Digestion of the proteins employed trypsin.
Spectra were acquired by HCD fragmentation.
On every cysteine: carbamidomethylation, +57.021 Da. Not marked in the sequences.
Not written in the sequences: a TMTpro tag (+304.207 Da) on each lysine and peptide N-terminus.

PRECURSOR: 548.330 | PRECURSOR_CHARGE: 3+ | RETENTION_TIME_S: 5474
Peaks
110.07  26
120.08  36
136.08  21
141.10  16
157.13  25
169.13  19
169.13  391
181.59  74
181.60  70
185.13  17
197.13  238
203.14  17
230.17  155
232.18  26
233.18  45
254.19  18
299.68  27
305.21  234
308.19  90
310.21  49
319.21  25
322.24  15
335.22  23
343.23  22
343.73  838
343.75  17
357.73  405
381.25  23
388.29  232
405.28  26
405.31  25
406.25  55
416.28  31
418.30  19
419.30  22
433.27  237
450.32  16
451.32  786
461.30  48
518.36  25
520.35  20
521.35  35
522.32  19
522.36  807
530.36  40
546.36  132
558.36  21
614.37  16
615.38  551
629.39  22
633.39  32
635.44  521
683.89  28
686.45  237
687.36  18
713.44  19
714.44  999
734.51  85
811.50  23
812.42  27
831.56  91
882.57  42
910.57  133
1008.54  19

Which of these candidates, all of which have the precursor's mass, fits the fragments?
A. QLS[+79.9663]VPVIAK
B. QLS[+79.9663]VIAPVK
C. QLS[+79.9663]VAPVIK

Answer A: QLS[+79.9663]VPVIAK.

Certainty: high
Explained peaks: int(IA-CO) = 157.13, int(VP-CO) = 169.13, int(IA) = 185.13, int(VP) = 197.13, cleaved tag = 305.21, int(PVI) = 310.21, int(PVIA) = 381.25, a1+ = 405.28, y5++ = 416.28, b1+ = 433.27, y1+ = 451.32, a2+ = 518.36, y2+ = 522.36, b2+ = 546.36, b3-H3PO4+ = 615.38, y3+ = 635.44, b4-H3PO4+ = 714.44, y4+ = 734.51, b5-H3PO4+ = 811.50, b4+ = 812.42, y5+ = 831.56, b6-H3PO4+ = 910.57, b6+ = 1008.54